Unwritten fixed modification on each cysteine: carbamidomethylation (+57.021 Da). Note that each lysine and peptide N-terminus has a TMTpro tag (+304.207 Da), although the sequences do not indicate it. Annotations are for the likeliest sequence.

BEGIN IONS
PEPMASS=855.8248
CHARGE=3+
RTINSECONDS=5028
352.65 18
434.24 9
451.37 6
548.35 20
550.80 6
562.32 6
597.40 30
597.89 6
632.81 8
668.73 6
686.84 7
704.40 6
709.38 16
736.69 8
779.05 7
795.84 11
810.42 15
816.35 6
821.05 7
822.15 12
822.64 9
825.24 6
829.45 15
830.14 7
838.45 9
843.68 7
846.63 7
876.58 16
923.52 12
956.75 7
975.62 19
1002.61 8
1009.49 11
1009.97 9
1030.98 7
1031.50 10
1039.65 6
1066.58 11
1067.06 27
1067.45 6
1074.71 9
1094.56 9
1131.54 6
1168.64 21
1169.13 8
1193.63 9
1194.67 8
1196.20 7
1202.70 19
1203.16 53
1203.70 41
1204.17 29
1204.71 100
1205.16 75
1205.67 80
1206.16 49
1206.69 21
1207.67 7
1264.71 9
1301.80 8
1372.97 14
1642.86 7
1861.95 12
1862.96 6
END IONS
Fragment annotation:
  451.37 y1
  548.35 y2
  704.40 y3
  352.65 y3²⁺
  876.58 y5
  975.62 y6
  1074.71 y7
  1202.70 y8
  1301.80 y9
  1372.97 y10
  686.84 y10²⁺
  736.69 y11²⁺
  1642.86 y13
  822.15 y13²⁺
  1002.61 y16²⁺
  668.73 y16³⁺
  1031.50 y17²⁺
  1067.06 y18²⁺
  434.24 b1
  562.32 b3
  709.38 b4
  810.42 b5
  923.52 b6
  1094.56 b8
  1193.63 b9
  597.40 b9²⁺
  1264.71 b10
  632.81 b10²⁺
  795.84 b13²⁺
  1861.95 b16
  1009.49 b17²⁺
  1194.67 b9 M+1
  1862.96 b16 M+1
Candidates, best first:
1) EAGFTIGNVAVQVVGDRPK (confidence 0.99)
Modifications: only the fixed ones
Chemical formula: C102[13C]14H191N27[15N]4O33
Calculated mass: 2564.4572 Da
Matched intensity: 38%
Cleavages seen: 16 of 18
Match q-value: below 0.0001
Source protein: 2-C-methyl-D-erythritol 2,4-cyclodiphosphate synthase (ispF, A0A291QAC2)
Observed mass: 2564.453 Da
Stretches of unproven order: G7-N8, G15-D16

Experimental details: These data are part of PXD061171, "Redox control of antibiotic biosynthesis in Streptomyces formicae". The sample was obtained from Streptomyces formicae. Conditions of this sample: material: whole-cell biomass; medium: SFM agar; time: 5 days growth. The proteins were cleaved with trypsin. Tandem mass spectra were obtained on Orbitrap Eclipse by means of CID fragmentation. Fragment m/z values are accurate only to about 0.5.